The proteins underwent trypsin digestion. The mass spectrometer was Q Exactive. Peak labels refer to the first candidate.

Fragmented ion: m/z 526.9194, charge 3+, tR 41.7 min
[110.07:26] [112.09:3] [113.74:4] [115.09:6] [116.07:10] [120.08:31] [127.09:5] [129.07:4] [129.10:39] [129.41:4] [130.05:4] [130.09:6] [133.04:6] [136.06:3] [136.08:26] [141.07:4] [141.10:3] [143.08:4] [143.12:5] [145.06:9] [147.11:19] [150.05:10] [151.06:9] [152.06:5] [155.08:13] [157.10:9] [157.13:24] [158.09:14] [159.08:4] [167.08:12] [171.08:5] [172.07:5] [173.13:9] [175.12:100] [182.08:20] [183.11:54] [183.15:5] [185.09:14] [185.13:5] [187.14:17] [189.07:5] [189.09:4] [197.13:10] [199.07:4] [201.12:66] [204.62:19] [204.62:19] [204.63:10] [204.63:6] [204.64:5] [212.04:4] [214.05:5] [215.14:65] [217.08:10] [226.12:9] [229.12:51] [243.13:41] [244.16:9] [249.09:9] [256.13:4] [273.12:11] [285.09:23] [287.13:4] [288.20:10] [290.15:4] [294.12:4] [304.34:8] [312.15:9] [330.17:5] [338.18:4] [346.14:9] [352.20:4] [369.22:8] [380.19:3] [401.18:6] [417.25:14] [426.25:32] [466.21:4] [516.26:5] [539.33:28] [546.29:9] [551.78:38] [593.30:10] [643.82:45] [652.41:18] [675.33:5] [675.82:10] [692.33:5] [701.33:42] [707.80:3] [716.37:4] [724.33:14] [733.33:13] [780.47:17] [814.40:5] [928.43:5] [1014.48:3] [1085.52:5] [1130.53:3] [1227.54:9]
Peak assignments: 112.09: immonium R-NH3, 158.09: y(1)-NH3, 175.12: y(1), 201.12: a(2), 229.12: b(2), 287.13: y(2)-NH3, 312.15: b(3)-H2O, 330.17: b(3), 417.25: y(3), 516.26: y(8)++, 546.29: y(4), 551.78: y(9)++, 643.82: y(11)-CH4SO++, 675.33: y(5), 675.82: y(11)++, 701.33: y(12)-CH4SO++, 724.33: y(12)-H2O++, 733.33: y(12)++, 814.40: y(6)-NH3, 1014.48: y(8)-NH3, 1085.52: y(9)-NH3
Assignment: LDTM(+15.99)AAEREELER (secure)
PTMs: oxidation on M4; Molecular formula: C63H107N19O26S; Monoisotopic mass: 1577.7355 Da; Mass error: +0.5 ppm; Matched intensity: 34%; Cleavages seen: 9 of 12; Neutral mass: 1577.736 Da; Stretches of unproven order: A6-R8, L11-E12